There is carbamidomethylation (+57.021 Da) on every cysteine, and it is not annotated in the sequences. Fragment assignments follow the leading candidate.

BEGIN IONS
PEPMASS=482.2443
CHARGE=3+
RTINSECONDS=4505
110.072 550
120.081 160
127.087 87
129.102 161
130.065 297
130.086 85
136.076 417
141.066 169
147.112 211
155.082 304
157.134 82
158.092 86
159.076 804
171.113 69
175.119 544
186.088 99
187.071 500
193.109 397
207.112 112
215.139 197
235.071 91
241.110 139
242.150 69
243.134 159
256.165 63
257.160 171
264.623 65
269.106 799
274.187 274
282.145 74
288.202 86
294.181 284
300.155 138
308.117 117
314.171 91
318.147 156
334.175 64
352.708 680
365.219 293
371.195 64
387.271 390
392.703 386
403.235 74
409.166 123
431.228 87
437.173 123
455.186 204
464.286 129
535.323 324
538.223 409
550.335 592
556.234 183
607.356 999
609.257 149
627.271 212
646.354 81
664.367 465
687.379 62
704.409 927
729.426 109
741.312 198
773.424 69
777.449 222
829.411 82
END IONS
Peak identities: y1 +R at 175.119, y2 +V at 274.187, y3 +I at 387.271, y4 +Y at 550.335, y5 +G at 607.356, y6 +P at 704.409, y6^2 at 352.708, b2 +HM at 269.106, b3 +W at 455.186, b4 +T at 556.234, b5 +A at 627.271, b6 +N at 741.312, y1-NH3 at 158.092, y2-NH3 at 257.160, y6-NH3 at 687.379, b3-H2O at 437.173, b4-H2O at 538.223, b5-H2O at 609.257, a2 at 241.110, internal-PG-CO at 127.087, internal-PG at 155.082, internal-AN at 186.088, internal-PGY at 318.147, internal-GYI at 334.175, internal-PGYI at 431.228, H immonium at 110.072, Y immonium at 136.076
Hits:
1. HMWTANPGYIVR, probability 99%
Elemental formula: C66H97N19O16S
Calculated monoisotopic mass: 1443.7081 Da
Precursor mass error: +2.0 ppm
Matched intensity: 56%
From protein: Uncharacterized protein (CHLRE_12g498200v5, A8JGK2)
Taxon: Chlamydomonas reinhardtii
Stretches of unproven order: H1-M2

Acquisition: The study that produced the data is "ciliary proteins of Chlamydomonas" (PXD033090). The sample originates from Chlamydomonas reinhardtii. Recorded for this sample: strain: 21gr (CC-1690, mt+); genotype: wild type; material: cilia. The digestion used trypsin. Acquired on Q Exactive HF with HCD.